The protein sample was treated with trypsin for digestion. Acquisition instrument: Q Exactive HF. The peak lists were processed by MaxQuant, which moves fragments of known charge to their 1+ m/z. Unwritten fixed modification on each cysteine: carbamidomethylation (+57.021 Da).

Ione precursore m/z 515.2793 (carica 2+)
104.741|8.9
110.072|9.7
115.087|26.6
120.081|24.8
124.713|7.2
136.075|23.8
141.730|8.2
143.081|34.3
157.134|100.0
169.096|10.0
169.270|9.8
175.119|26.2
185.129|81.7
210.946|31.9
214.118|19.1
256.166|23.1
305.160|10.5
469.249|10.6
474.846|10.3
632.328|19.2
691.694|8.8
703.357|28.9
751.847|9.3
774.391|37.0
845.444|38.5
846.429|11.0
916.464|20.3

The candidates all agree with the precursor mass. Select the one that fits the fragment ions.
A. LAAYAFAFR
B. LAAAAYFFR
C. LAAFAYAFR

Answer: B
The matched b and y ions number 6 for A, 9 for B and 6 for C.

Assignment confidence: secure, 99%
Peaks accounted for: a(2) 157.134; b(2) 185.129; y(7) 845.444; y(6) 774.391; internal AA 143.081; y(5) 703.357; internal AA-CO 115.087; y(1) 175.119; F immonium 120.081; Y immonium 136.075; b(3) 256.166; y(8) 916.464; y(4) 632.328; internal AAA 214.118; y(3) 469.249; y(2)-NH3 305.160